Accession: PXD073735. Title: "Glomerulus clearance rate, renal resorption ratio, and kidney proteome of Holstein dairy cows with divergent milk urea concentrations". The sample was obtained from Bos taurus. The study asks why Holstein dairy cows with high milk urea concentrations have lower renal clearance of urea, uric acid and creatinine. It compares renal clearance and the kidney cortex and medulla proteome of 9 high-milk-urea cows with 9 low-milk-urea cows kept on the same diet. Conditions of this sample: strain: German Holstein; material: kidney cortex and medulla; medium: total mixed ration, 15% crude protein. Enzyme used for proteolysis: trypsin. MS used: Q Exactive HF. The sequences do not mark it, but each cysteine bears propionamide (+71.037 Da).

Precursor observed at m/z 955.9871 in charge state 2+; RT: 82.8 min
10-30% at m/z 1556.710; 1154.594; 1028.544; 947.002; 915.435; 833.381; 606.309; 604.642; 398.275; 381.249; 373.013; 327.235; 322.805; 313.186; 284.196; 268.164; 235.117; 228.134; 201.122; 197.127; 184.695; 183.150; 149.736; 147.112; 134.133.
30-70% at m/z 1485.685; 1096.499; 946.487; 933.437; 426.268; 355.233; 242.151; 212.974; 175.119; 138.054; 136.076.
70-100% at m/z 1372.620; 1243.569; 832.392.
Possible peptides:
1. AGLLALEFYTPEASSWR (confident)
PTMs: none
Molecular formula: C89H131N21O26
Mass error: +1.2 ppm
Bonds covered: 10 of 16
From protein: Dipeptidyl peptidase 3 (DPP3, A0AAA9T7D8)
Neutral mass: 1909.960 Da
Interpreted peaks: 136.076 imm Y | 175.119 y1 | 242.151 b3 | 284.196 GLL internal | 327.235 a4 | 355.233 b4 | 398.275 a5 | 426.268 b5 | 606.309 y5 | 832.392 y7 | 915.435 y8-H2O | 933.437 y8 | 1096.499 y9 | 1243.569 y10 | 1372.620 y11 | 1485.685 y12 | 1556.710 y13